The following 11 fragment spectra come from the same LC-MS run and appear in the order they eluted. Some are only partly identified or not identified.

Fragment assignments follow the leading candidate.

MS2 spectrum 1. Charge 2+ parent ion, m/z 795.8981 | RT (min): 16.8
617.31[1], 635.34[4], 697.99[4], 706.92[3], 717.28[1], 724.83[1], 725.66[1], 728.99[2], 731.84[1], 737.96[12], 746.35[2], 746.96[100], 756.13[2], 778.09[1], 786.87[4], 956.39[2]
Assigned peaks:
- y(7), 635.34
- prec-98(2+), 746.96
- prec-18(2+), 786.87
Peptide call: (tmt)-SS(ph)K(tmt)DTSTGGGR, probability 30%; alternatively (tmt)-S(ph)SK(tmt)DTSTGGGR, probability 25%
The doubt is over which residue is modified.
Precursor neutral mass: 1589.782 Da

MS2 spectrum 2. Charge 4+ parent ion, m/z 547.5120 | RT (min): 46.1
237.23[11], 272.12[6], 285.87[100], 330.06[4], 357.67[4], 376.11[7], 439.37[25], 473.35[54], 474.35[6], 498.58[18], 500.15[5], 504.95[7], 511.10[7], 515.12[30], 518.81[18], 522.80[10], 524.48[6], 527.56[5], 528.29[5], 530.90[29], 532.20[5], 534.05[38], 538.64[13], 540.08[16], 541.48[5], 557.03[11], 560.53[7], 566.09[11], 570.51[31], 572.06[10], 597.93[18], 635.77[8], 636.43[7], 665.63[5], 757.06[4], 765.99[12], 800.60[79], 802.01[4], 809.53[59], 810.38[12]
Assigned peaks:
- y(1) +K(tmt), 376.11
- y(3) +PP, 570.51
- y(3)(2+), 285.87
- y(9)(2+), 522.80
- b(10)(2+), 665.63
- b(13)(2+) +GSG, 765.99
- b(14)(2+) +S, 809.53
- y(11)-18(2+), 597.93
- b(6)-98(2+), 439.37
- b(14)-18(2+), 800.60
- b(2)(2+) or y(2)(2+), 237.23
- y(2) or b(2), 473.35
Peptide call: (tmt)-SRS(ph)PGT(ph)PAGEGSGSPPK(tmt), probability 65%; alternatively (tmt)-SRSPGT(ph)PAGEGSGS(ph)PPK(tmt), probability 10%; alternatively (tmt)-S(ph)RSPGT(ph)PAGEGSGSPPK(tmt), probability 5%; alternatively (tmt)-SRS(ph)PGTPAGEGSGS(ph)PPK(tmt), probability 5%
The doubt is over which residue is modified.
Organism: Mus musculus; Precursor neutral mass: 2186.019 Da

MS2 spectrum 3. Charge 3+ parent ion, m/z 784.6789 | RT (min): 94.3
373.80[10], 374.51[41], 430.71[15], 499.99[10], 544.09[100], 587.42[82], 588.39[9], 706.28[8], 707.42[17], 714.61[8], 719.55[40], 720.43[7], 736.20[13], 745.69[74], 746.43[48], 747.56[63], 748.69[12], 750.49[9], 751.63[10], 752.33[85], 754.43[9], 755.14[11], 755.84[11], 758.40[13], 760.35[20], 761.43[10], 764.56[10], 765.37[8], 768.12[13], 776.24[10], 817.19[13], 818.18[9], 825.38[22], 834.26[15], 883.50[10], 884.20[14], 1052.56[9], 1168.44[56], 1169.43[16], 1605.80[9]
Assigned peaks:
- y(3) +PNK(tmt), 587.42
- y(4) +C(cam), 747.56
- y(4)(2+), 374.51
- y(5)(2+) +I, 430.71
- y(7)(2+) +PE, 544.09
- y(10)(2+) +PSS(ph), 719.55
- y(11)(2+) +N, 776.24
- b(11)(2+), 746.43
- b(12) +I, 1605.80
- b(13)(2+) +C(cam), 883.50
- b(9)-98, 1168.44
- b(12)-98(2+), 754.43
- b(13)-98(2+), 834.26
- prec-98(3+), 752.33
- y(3) M+1, 588.39
- y(4) M+1, 748.69
- b(9)-98 M+1, 1169.43
Peptide call: (tmt)-SETS(ph)SNPSS(ph)PEIC(cam)PNK(tmt), probability 25%; alternatively (tmt)-SET(ph)SSNPSS(ph)PEIC(cam)PNK(tmt), probability 15%; alternatively (tmt)-SETSS(ph)NPSS(ph)PEIC(cam)PNK(tmt), probability 15%; alternatively (tmt)-S(ph)ETSSNPSS(ph)PEIC(cam)PNK(tmt), probability 15%
The doubt is over which residue is modified.
Precursor neutral mass: 2351.015 Da

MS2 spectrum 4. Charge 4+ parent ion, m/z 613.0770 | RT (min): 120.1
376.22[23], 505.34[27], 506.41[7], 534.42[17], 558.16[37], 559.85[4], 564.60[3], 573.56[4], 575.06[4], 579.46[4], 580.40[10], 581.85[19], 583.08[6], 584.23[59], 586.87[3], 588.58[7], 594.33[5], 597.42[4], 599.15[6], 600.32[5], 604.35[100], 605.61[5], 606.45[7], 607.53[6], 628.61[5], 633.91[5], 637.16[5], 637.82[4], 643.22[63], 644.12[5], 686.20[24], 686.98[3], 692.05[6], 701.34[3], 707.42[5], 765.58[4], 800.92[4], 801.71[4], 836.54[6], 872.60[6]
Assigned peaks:
- y(1) +K(tmt), 376.22
- y(2) +E, 505.34
- y(3) +T, 606.45
- y(4) +T, 707.42
- b(13)(2+), 800.92
- b(14)(2+) +A, 836.54
- y(2) M+1, 506.41
Peptide call: (tmt)-GISLS(ph)HQNLAAQAAATTEK(tmt), probability 80%; alternatively (tmt)-GIS(ph)LSHQNLAAQAAATTEK(tmt), probability 15%
The doubt is over which residue is modified.
Organism: Mus musculus; Precursor neutral mass: 2448.279 Da

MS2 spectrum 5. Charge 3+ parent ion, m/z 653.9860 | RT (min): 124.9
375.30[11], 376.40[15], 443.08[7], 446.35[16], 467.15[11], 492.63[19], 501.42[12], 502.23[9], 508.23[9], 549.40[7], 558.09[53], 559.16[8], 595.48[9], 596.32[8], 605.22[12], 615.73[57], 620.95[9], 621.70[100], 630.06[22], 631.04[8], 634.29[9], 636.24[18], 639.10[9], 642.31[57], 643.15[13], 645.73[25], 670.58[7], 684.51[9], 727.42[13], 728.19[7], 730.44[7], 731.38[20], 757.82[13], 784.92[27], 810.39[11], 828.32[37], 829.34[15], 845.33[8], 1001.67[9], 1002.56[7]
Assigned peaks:
- y(3) +SLR, 375.30
- y(4) +A, 446.35
- y(8), 828.32
- y(12)(2+), 615.73
- b(4), 731.38
- b(5) +N, 845.33
- b(9)(2+), 595.48
- b(12)(2+) +S(ph)GT, 757.82
- y(8)-98, 730.44
- y(11)-18(2+), 549.40
- b(10)-98(2+), 630.06
- y(11)(2+) or b(8)-18(2+), 558.09
- prec-98(3+), 621.70
- y(8) M+1, 829.34
Peptide call: (tmt)-EQLMNSSLGS(ph)GTASLR, probability 50%; alternatively (tmt)-EQLMNSSLGSGT(ph)ASLR, probability 35%
The doubt is over which residue is modified.
Organism: Mus musculus; Precursor neutral mass: 1958.936 Da

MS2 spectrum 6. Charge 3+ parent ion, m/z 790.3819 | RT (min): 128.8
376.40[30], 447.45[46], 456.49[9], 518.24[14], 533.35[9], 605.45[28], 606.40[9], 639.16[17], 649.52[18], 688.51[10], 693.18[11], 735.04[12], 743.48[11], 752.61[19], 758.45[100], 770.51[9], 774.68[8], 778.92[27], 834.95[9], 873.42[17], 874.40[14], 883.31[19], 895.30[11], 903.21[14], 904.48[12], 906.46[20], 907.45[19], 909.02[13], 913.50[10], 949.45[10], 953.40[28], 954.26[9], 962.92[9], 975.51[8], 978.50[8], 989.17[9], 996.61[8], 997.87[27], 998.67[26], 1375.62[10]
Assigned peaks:
- y(1) +K(tmt), 376.40
- y(2) +A, 447.45
- y(3) +A, 518.24
- y(4) +S, 605.45
- y(16)(2+), 962.92
- b(3) +(tmt)-ESS, 533.35
- b(5) +PL, 743.48
- b(6) +Y, 906.46
- b(14)(2+), 883.31
- y(8)-17, 978.50
- b(7)-98, 975.51
- b(10)-98(2+), 639.16
- y(4) M+1, 606.40
Peptide call: (tmt)-ESSPLYS(ph)PGFSDSTSAAK(tmt), probability 55%; alternatively (tmt)-ESSPLYSPGFSDS(ph)TSAAK(tmt), probability 20%; alternatively (tmt)-ESSPLYSPGFSDST(ph)SAAK(tmt), probability 15%; alternatively (tmt)-ESSPLYSPGFS(ph)DSTSAAK(tmt), probability 5%
The doubt is over which residue is modified.
Organism: Mus musculus; Precursor neutral mass: 2368.124 Da

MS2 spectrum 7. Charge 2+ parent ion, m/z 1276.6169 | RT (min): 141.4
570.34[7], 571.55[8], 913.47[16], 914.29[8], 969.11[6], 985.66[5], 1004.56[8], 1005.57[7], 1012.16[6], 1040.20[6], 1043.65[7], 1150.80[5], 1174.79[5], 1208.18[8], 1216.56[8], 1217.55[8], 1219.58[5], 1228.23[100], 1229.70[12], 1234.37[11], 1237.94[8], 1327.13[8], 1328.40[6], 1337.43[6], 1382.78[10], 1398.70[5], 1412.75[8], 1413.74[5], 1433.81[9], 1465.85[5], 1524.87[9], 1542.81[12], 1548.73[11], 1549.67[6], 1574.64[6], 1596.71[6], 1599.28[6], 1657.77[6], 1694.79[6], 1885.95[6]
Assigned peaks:
- y(7), 1004.56
- y(9) +PD, 1216.56
- y(11) +PV, 1412.75
- b(11), 1433.81
- b(12) +D, 1548.73
- y(12)-17, 1524.87
- b(4)-98, 570.34
- b(7)-98, 913.47
- b(9)-18, 1219.58
- b(7)-98 M+1, 914.29
- y(9) M+1, 1217.55
- y(11) M+1, 1413.74
- b(12) M+1, 1549.67
Peptide call: (tmt)-ASLS(ph)PMDEPVPDSESPVEK(tmt), probability 75%; alternatively (tmt)-AS(ph)LSPMDEPVPDSESPVEK(tmt), probability 15%
The doubt is over which residue is modified.
Organism: Mus musculus; Precursor neutral mass: 2551.219 Da

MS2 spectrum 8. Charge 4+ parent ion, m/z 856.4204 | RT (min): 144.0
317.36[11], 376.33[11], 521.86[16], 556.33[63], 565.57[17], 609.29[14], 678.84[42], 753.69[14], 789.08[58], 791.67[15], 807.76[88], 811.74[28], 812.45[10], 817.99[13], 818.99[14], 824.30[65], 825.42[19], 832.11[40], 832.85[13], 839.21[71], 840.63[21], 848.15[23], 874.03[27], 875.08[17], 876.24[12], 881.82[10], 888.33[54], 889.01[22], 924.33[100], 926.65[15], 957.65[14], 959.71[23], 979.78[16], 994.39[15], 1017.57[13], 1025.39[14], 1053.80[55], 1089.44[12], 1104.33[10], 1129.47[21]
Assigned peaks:
- y(1) +K(tmt), 376.33
- y(14)(2+), 888.33
- y(15)(2+) +A, 924.33
- y(16)(2+) +A, 959.71
- y(17)(2+) +M, 1025.39
- y(18)(2+) +G, 1053.80
- y(19)(2+) +T, 1104.33
- b(1) +(tmt)-S, 317.36
- b(7), 957.65
- b(14)(2+), 789.08
- b(15)(2+) +A, 824.30
- b(16)(2+) +V, 874.03
- y(13)(2+) or y(14)-98(2+), 839.21
- b(9) or b(21)(2+), 1129.47
- prec-98(4+), 832.11
Peptide call: (tmt)-SPPVAM(ox)ETASTGMAAVPDALDHS(ph)PSSTLK(tmt), probability 30%; alternatively (tmt)-SPPVAM(ox)ETASTGMAAVPDALDHSPSS(ph)TLK(tmt), probability 20%; alternatively (tmt)-SPPVAM(ox)ETASTGMAAVPDALDHSPSST(ph)LK(tmt), probability 15%; alternatively (tmt)-SPPVAM(ox)ETASTGMAAVPDALDHSPS(ph)STLK(tmt), probability 10%
The doubt is over which residue is modified.
Precursor neutral mass: 3421.652 Da

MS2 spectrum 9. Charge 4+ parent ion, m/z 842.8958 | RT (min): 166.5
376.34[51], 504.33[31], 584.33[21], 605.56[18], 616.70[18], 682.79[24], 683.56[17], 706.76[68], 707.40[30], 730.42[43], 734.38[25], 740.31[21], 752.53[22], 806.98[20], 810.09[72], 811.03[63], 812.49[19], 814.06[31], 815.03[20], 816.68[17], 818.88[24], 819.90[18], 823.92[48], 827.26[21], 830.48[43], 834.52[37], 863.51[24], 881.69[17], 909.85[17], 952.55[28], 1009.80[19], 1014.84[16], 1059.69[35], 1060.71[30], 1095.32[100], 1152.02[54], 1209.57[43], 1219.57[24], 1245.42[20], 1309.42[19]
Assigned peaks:
- y(1) +K(tmt), 376.34
- y(2) +Q, 504.33
- y(3) +T, 605.56
- y(4) +M(ox), 752.53
- y(5) +E, 881.69
- y(6) +A, 952.55
- b(15)(2+), 909.85
- b(18)(2+) +DLA, 1059.69
- b(19)(2+) +A, 1095.32
- b(20)(2+) +L, 1152.02
- b(23)(2+) +DAE, 1309.42
- y(4)-18, 734.38
- y(5)-18, 863.51
- prec-98(4+), 818.88
Peptide call: (tmt)-SEPSS(ph)PDHGSSAIEQDLAALDAEM(ox)TQK(tmt), probability 55%; alternatively (tmt)-SEPS(ph)SPDHGSSAIEQDLAALDAEM(ox)TQK(tmt), probability 15%; alternatively (tmt)-SEPSSPDHGSS(ph)AIEQDLAALDAEM(ox)TQK(tmt), probability 5%; alternatively (tmt)-S(ph)EPSSPDHGSSAIEQDLAALDAEM(ox)TQK(tmt), probability 5%
The doubt is over which residue is modified.
Precursor neutral mass: 3367.554 Da

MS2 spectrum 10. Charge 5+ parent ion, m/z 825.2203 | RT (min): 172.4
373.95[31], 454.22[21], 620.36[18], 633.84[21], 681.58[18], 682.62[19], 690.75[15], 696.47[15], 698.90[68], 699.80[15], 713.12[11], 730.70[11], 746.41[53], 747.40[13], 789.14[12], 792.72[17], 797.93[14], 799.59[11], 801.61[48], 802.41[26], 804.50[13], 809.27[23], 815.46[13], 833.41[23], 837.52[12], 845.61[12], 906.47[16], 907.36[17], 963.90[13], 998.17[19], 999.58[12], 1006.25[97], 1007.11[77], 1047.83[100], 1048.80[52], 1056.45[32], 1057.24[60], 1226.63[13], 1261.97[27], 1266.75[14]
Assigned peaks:
- y(4), 746.41
- y(4)(2+), 373.95
- y(5) +C(cam), 906.47
- y(10)(2+), 696.47
- y(12)(2+) +PL, 801.61
- y(16)(2+), 1006.25
- b(16)(2+), 963.90
- b(18)(2+) +SV, 1056.45
- b(17)-18(2+), 998.17
- b(11)(2+) or b(12)-98(2+), 690.75
- b(14)(2+) or b(15)-98(2+), 833.41
- y(4) M+1, 747.40
Peptide call: (tmt)-SPSVS(ph)PDRGSTPTSPYSVPQIAPLPSSTLC(cam)PIC(cam)K(tmt), probability 35%; alternatively (tmt)-S(ph)PSVSPDRGSTPTSPYSVPQIAPLPSSTLC(cam)PIC(cam)K(tmt), probability 20%; alternatively (tmt)-SPSVSPDRGST(ph)PTSPYSVPQIAPLPSSTLC(cam)PIC(cam)K(tmt), probability 10%; alternatively (tmt)-SPSVSPDRGSTPTS(ph)PYSVPQIAPLPSSTLC(cam)PIC(cam)K(tmt), probability 10%
The doubt is over which residue is modified.
Precursor neutral mass: 4121.065 Da

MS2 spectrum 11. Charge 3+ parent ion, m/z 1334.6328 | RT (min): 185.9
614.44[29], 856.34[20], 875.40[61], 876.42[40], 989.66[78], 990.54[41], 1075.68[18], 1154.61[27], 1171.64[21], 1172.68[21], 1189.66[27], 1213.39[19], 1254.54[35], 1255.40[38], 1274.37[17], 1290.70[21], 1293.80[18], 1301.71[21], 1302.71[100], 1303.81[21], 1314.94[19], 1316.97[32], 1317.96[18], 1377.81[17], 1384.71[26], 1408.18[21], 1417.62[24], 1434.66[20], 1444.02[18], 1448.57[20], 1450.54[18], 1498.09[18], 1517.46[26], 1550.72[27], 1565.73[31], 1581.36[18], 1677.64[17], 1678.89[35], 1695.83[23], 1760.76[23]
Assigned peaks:
- y(6), 875.40
- y(7) +N, 989.66
- y(9) +SL, 1189.66
- y(10) +L, 1302.71
- y(11) +D, 1417.62
- b(4), 614.44
- b(9), 1171.64
- b(24)(2+), 1450.54
- y(9)-17, 1172.68
- b(14)-98, 1760.76
- b(22)-98(2+), 1301.71
- b(28)(2+) or b(13), 1677.64
- y(6) M+1, 876.42
- y(7) M+1, 990.54
- y(10) M+1, 1303.81
Peptide call: (tmt)-AELAPETTET(ph)PVET(ph)PETVQATDLSLNPEEGSK(tmt), probability 40%; alternatively (tmt)-AELAPETTET(ph)PVETPET(ph)VQATDLSLNPEEGSK(tmt), probability 10%; alternatively (tmt)-AELAPET(ph)TETPVET(ph)PETVQATDLSLNPEEGSK(tmt), probability 10%; alternatively (tmt)-AELAPETT(ph)ETPVET(ph)PETVQATDLSLNPEEGSK(tmt), probability 5%
The doubt is over which residue is modified.
Precursor neutral mass: 4000.877 Da

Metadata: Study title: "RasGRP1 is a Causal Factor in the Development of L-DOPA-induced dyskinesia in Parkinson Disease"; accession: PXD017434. The material is from Mus musculus. The study asks how striatal RasGRP1 contributes to L-DOPA-induced dyskinesia in a 6-hydroxydopamine lesioned mouse model of Parkinson disease. Striatum from wild type and RasGRP1 knockout mice treated with L-DOPA was analysed by TMT-labelled phosphoproteomics, with both genotypes multiplexed in each plex. Conditions of this sample: material: striatum; treatment: L-DOPA; extract: phosphopeptide enrichment (Fe-NTA). Enzyme used for proteolysis: trypsin. The measurements used Orbitrap Fusion as the mass spectrometer and CID for fragmentation. The fragment scans are low resolution (about ±0.5 m/z).